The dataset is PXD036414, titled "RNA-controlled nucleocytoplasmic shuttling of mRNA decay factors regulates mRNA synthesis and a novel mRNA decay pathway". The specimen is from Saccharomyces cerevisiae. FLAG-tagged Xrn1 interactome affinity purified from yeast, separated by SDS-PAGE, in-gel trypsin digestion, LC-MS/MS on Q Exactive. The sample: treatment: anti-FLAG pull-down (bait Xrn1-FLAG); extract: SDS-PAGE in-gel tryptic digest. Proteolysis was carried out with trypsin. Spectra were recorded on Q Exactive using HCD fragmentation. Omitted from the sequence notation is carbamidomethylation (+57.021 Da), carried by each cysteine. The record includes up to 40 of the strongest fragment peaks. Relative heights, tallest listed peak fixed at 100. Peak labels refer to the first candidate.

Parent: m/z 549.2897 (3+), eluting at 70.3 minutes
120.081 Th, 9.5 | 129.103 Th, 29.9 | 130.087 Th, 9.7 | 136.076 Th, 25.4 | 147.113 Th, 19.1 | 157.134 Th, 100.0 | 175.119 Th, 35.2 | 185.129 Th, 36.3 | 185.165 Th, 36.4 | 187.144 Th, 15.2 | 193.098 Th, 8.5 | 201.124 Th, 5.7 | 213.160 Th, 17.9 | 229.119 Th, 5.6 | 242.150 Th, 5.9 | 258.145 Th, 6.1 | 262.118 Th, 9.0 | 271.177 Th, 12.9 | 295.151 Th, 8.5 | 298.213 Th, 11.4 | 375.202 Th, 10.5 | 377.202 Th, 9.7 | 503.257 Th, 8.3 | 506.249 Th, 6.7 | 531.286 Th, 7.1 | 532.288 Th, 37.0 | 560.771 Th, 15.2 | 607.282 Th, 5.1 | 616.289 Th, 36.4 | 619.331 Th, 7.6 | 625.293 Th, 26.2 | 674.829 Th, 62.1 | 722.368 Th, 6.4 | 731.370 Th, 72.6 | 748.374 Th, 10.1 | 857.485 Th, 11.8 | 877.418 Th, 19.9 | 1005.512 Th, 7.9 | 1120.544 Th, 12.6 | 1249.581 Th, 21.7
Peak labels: 147.113 [y1], 619.331 [y5], 748.374 [y6], 1120.544 [y9], 560.771 [y9++], 731.370 [y12++], 185.129 [b2], 129.103 [y1-H2O], 130.087 [y1-NH3], 201.124 [y2-NH3], 722.368 [y12-H2O++], 157.134 [a2]
Best match: AIDIIEKDETWNAK (80%); or AIIDIEKDETWNAK (5%)
The peaks leave doubt about the order of one residue pair.
Measured neutral mass: 1644.847 Da